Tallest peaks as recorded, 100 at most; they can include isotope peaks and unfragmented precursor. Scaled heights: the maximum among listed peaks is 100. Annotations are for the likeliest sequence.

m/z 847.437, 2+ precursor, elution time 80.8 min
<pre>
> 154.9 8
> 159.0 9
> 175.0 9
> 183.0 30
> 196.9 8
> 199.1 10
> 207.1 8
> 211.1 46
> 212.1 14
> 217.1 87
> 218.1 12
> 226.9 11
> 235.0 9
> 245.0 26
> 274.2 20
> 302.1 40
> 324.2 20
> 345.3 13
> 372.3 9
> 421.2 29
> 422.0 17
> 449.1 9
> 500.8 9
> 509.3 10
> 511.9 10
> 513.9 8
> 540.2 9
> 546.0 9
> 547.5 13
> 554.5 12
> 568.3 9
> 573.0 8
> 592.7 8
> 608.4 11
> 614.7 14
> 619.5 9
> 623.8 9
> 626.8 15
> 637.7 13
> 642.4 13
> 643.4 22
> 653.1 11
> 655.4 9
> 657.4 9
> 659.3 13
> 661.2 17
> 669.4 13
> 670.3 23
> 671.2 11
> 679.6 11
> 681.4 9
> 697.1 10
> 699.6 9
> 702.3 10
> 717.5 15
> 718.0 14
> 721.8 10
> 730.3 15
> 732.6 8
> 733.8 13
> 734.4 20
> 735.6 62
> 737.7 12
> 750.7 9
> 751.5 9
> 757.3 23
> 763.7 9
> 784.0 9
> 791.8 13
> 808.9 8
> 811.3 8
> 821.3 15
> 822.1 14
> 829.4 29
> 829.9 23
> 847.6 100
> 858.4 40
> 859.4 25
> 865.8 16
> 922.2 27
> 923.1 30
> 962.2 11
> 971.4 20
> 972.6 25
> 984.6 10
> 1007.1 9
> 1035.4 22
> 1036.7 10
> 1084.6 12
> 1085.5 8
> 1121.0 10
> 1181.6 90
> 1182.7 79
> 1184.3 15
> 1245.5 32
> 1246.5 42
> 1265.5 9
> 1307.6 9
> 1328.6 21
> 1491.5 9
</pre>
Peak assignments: 302.1 -> b3+; 1245.5 -> y11+; 421.2 -> a4+; 922.2 -> y8+; 245.0 -> y2-NH3+; 1035.4 -> y9+; 734.4 -> y6+; 274.2 -> a3+; 821.3 -> y7+; 659.3 -> b6+; 175.0 -> y1+; 449.1 -> b4+
Ranking:
1) FGPFPLLTSPVEM[Oxidation]SR - 0.90
Molecular formula: C78H120N18O22S; Calculated monoisotopic mass: 1692.8545 Da; Explained intensity: 14%; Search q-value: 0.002; Neutral mass: 1692.859 Da

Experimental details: This sample is of Arabidopsis thaliana origin. Conditions of this sample: material: inflorescence. Proteolytic enzyme: trypsin. Fragmentation by HCD; spectra measured on Orbitrap Fusion. Fragment tolerance: 0.5 m/z.